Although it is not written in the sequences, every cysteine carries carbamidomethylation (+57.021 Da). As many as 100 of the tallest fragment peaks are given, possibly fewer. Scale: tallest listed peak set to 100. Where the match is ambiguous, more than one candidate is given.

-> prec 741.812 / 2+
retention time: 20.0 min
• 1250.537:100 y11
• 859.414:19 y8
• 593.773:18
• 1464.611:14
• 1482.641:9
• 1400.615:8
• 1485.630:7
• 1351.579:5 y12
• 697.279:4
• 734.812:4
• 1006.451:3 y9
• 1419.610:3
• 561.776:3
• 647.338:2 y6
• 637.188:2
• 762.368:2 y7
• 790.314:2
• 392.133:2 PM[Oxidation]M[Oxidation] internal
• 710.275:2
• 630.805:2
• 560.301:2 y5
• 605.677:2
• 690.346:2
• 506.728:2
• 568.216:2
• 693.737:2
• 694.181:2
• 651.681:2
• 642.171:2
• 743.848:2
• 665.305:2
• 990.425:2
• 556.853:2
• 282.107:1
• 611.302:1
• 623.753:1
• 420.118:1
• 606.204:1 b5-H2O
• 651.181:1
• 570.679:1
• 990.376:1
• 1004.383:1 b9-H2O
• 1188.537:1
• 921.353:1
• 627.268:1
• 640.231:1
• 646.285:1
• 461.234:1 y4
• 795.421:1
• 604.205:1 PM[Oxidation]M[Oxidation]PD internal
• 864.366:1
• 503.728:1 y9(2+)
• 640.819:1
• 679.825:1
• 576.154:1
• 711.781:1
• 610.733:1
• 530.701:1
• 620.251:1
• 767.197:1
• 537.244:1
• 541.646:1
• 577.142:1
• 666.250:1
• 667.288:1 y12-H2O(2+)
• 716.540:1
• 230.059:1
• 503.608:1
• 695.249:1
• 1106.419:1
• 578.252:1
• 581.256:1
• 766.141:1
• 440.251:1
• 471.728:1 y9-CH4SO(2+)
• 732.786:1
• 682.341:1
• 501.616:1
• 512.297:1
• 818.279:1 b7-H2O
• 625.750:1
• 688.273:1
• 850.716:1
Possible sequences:
1. MTPM[Oxidation]M[Oxidation]PDSVEANK: almost certain, 99%
PTMs: oxidation on M4 and oxidation on M5
Molecular formula: C59H99N15O23S3
Intensity explained: 49%
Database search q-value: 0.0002
Precursor neutral mass: 1481.609 Da
Residues whose order the peaks leave open: P3-M4, E10-K13

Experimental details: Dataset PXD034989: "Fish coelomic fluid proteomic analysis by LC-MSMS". Digestion enzyme: trypsin. Data were collected on timsTOF Pro.